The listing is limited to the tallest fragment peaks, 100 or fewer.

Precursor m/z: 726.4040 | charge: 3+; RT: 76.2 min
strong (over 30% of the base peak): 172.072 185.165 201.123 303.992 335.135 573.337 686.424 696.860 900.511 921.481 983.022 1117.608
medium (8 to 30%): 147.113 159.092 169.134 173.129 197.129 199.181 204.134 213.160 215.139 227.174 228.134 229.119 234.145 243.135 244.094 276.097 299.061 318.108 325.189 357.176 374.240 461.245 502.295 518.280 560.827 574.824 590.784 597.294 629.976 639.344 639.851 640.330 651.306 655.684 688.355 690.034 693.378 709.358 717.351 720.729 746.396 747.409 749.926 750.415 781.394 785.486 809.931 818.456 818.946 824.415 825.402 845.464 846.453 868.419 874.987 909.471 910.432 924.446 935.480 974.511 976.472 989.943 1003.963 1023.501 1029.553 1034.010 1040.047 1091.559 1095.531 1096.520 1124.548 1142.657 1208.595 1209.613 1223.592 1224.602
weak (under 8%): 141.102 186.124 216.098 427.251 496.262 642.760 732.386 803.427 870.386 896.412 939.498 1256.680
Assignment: VISELHGK(+57.02)NIEDVIAQGIGK
Reliability: 0.65
Runners-up: VISELH(+57.02)GKNIEDVIAQGIGK (0.05)
Peak annotations (top candidate): 147.113 [y(1)+]; 185.165 [a(2)+]; 186.124 [y(2)-H2O+]; 204.134 [y(2)+]; 213.160 [b(2)+]; 228.134 [int. GIG]; 243.135 [y(5)-NH3++]; 357.176 [int. NIE]; 374.240 [y(4)+]; 502.295 [y(5)+]; 518.280 [b(9)++]; 573.337 [y(6)+]; 574.824 [b(10)++]; 639.344 [b(11)++]; 639.851 [b(11)++ isotope]; 655.684 [y(18)+++]; 686.424 [y(7)+]; 688.355 [b(12)-NH3++]; 693.378 [y(19)+++]; 696.860 [b(12)++]; 720.729 [p-NH3+++]; 746.396 [b(13)++]; 749.926 [y(14)++]; 785.486 [y(8)+]; 809.931 [y(15)-NH3++]; 818.456 [y(15)++]; 874.987 [y(16)++]; 900.511 [y(9)+]; 939.498 [y(17)++]; 974.511 [y(18)-NH3++]; 983.022 [y(18)++]; 1029.553 [y(10)+]; 1142.657 [y(11)+]; 1256.680 [y(12)+]

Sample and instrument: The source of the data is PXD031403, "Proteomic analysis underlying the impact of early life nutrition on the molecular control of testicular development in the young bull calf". This sample is of Bos taurus origin. Experimental condition: material: testes parenchyma. Peptides were produced with trypsin as the protease. MS instrument: Q Exactive | fragmentation: HCD.